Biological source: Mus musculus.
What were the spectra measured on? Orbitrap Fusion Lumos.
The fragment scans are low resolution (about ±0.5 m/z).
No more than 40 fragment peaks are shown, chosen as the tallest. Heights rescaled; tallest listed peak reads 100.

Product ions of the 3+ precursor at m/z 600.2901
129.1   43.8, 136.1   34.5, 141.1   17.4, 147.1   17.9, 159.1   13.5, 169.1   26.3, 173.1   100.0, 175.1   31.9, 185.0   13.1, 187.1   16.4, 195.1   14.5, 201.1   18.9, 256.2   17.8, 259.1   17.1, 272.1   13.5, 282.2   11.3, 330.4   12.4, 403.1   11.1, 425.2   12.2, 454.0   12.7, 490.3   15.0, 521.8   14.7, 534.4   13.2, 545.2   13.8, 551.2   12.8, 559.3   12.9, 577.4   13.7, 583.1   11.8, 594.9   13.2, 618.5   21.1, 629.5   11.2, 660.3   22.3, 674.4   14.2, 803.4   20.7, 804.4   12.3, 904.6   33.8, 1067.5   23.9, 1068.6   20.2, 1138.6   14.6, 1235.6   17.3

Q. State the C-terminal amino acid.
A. Arginine (R).

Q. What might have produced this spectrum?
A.
1) TVEM[+15.9949]SPAYTEEELKR, probability 0.99

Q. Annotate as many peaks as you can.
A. y1 +R 175.1; y4 +ELK 545.2; y5 +E 674.4; y6 +E 803.4; y7 +T 904.6; y8 +Y 1067.5; y8++ 534.4; y9 +A 1138.6; y10 +P 1235.6; y10++ 618.5; b2 +TV 201.1; a2 173.1; immonium Y 136.1; y6 M+1 804.4; y8 M+1 1068.6